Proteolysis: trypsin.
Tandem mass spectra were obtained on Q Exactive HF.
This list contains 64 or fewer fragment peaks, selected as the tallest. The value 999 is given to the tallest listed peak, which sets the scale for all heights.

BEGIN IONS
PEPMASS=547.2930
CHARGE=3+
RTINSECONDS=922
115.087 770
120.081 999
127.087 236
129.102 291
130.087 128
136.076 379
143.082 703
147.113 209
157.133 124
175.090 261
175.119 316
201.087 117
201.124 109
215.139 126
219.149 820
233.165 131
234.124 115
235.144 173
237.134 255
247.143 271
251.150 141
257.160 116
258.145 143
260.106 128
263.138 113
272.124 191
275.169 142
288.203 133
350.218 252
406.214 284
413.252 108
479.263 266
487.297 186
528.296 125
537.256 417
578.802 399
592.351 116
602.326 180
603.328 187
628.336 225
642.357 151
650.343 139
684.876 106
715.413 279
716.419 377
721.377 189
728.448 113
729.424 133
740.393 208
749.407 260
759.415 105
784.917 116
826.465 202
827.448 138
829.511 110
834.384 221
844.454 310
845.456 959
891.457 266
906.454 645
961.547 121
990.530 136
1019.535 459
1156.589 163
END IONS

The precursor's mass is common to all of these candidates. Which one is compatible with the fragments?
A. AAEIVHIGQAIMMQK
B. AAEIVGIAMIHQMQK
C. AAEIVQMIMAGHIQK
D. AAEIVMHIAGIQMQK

AAEIVHIGQAIMMQK (A).

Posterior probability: 99%
Fragment assignments: a2 (115.087) | y1-18 (129.102) | y1-17 (130.087) | b2 (143.082) | y1 (147.113) | internal AE (201.087) | internal VH (237.134) | internal HI (251.150) | y2-18 (257.160) | y2-17 (258.145) | internal MQ (260.106) | b3 (272.124) | y2 (275.169) | internal IVH (350.218) | y3 (406.214) | internal EIVH (479.263) | y4 (537.256) | y10^2 (578.802) | b6-18 (603.328) | y11^2 (628.336) | y5 (650.343) | y12^2 (684.876) | b7-18 (716.419) | y6 (721.377) | y13-18^2 (740.393) | y13^2 (749.407) | y14^2 (784.917) | y8 (906.454) | b10 (990.530) | y9 (1019.535) | y10 (1156.589)